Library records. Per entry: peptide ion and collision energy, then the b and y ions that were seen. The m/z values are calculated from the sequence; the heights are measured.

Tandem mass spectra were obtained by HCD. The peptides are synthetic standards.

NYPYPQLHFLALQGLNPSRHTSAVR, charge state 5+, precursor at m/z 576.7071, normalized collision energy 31
[175.119, 142] (y1)
[278.114, 168] (b2)
[432.257, 30] (y4)
[474.924, 35] (y13(3+))
[505.778, 335] (y9(2+))
[562.800, 408] (y10(2+))
[619.342, 91] (y11(2+))
[647.852, 431] (y12(2+))
[711.882, 267] (y13(2+))
[737.388, 56] (b19(3+))
[768.424, 192] (y14(2+))
[781.433, 999] (y21(3+))
[803.942, 243] (y15(2+))
[835.787, 89] (y22(3+))
[860.484, 174] (y16(2+))
[934.018, 105] (y17(2+))
[1002.548, 84] (y18(2+))
[1059.090, 93] (y19(2+))

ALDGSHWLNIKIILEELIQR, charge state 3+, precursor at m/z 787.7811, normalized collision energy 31
[175.119, 84] (y1)
[185.128, 102] (b2)
[529.346, 215] (y4)
[581.268, 60] (b6)
[658.388, 337] (y5)
[674.872, 441] (b12(2+))
[731.414, 166] (b13(2+))
[767.347, 80] (b7)
[787.431, 933] (y6)
[787.956, 182] (b14(2+))
[880.431, 96] (b8)
[891.038, 82] (y14(2+))
[900.515, 819] (y7)
[994.474, 386] (b9)
[1013.599, 999] (y8)
[1089.108, 259] (y18(2+))
[1107.558, 565] (b10)
[1126.683, 567] (y9)

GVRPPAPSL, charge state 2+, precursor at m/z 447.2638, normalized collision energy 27
[132.102, 71] (y1)
[157.097, 44] (b2)
[219.134, 44] (y2)
[254.156, 15] (b5(2+))
[289.674, 24] (b6(2+))
[313.198, 92] (b3)
[316.187, 331] (y3)
[338.200, 119] (b7(2+))
[381.716, 55] (b8(2+))
[410.251, 11] (b4)
[578.341, 999] (b6)
[581.329, 43] (y6)
[737.430, 78] (y7)
[762.426, 152] (b8)

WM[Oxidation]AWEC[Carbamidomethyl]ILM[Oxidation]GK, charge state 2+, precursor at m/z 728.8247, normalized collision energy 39
[147.113, 302] (y1)
[204.134, 685] (y2)
[334.122, 853] (b2)
[351.170, 999] (y3)
[405.159, 437] (b3)
[464.254, 686] (y4)
[577.338, 157] (y5)
[720.281, 22] (b5)
[737.368, 255] (y6)
[866.411, 190] (y7)
[1052.490, 136] (y8)
[1123.527, 106] (y9)

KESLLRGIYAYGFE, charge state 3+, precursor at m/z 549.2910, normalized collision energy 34
[148.060, 999] (y1)
[258.145, 17] (b2)
[295.129, 210] (y2)
[345.177, 5] (b3)
[352.150, 18] (y3)
[364.227, 2] (b6(2+))
[392.737, 8] (b7(2+))
[449.279, 32] (b8(2+))
[458.261, 2] (b4)
[515.214, 6] (y4)
[530.811, 79] (b9(2+))
[566.330, 227] (b10(2+))
[571.345, 2] (b5)
[647.861, 49] (b11(2+))
[676.372, 167] (b12(2+))
[749.906, 22] (b13(2+))
[784.468, 8] (b7)
[897.552, 14] (b8)
[1060.615, 12] (b9)
[1131.652, 26] (b10)

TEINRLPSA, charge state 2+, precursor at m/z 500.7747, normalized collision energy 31
[177.087, 23] (y2)
[231.098, 550] (b2)
[274.140, 283] (y3)
[307.666, 33] (b5(2+))
[344.182, 17] (b3)
[364.208, 18] (b6(2+))
[385.730, 25] (y7(2+))
[387.224, 25] (y4)
[412.735, 13] (b7(2+))
[456.251, 9] (b8(2+))
[458.225, 4] (b4)
[543.325, 67] (y5)
[614.326, 217] (b5)
[657.368, 483] (y6)
[727.410, 236] (b6)
[770.452, 999] (y7)
[899.495, 82] (y8)
[911.495, 12] (b8)